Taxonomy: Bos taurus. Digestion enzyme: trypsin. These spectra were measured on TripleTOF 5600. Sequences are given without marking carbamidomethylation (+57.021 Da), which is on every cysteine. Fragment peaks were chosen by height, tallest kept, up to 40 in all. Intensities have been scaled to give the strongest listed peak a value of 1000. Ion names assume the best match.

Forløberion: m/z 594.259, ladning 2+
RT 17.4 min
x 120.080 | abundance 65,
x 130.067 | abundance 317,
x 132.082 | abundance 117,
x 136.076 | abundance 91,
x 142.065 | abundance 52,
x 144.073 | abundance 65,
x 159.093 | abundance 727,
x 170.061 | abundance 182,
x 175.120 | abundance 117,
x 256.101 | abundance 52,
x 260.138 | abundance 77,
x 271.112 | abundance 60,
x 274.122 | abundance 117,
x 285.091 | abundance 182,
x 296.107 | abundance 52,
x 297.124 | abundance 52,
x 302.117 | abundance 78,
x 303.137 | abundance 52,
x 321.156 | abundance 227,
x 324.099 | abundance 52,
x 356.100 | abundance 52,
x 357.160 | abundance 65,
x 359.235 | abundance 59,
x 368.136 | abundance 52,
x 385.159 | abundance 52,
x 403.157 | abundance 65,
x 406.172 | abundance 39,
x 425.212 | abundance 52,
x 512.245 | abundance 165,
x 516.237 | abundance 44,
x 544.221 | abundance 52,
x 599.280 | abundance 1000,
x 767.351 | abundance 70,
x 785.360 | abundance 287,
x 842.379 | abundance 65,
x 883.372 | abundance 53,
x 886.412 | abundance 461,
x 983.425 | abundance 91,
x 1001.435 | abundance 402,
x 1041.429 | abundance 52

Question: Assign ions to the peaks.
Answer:
ion	m/z
y1 +R	175.120
y3 +SY	425.212
y4 +S	512.245
y5 +S	599.280
y6 +W	785.360
y7 +T	886.412
y8 +D	1001.435
b2 +WD	302.117
b3 +T	403.157
y2-NH3	321.156
y6-H2O	767.351
y8-H2O	983.425
a2	274.122
imm. Y	136.076
imm. W	159.093

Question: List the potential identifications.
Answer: WDTWSSSYR (prob. 99%)

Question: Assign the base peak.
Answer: The signal at m/z 599.280 is annotated y5: the last 5 residues (SSSYR), charge 1+.

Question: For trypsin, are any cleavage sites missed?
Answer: None present.